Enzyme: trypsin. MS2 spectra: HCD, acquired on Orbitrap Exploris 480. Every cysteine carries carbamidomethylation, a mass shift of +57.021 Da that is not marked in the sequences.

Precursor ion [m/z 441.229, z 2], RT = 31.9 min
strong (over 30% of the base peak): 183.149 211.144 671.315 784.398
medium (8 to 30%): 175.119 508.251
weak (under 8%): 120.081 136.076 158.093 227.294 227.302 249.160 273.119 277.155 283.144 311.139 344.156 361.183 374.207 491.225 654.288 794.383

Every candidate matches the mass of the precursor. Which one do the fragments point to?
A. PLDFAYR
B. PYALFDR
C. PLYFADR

C - PLYFADR. Tally of matched b and y ions: 4 for A, 2 for B and 7 for C.

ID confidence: 99%
Peak labels: y5 671.315, a2 183.149, y6 784.398, b2 211.144, y4 508.251, y1 175.119, y3 361.183, imm(Y) 136.076, b3 374.207, y3-NH3 344.156, int(YF-CO) 283.144, y5-NH3 654.288, int(YF) 311.139, int(LY-CO) 249.160, y2-NH3 273.119, y4-NH3 491.225, int(LY) 277.155, y1-NH3 158.093, imm(F) 120.081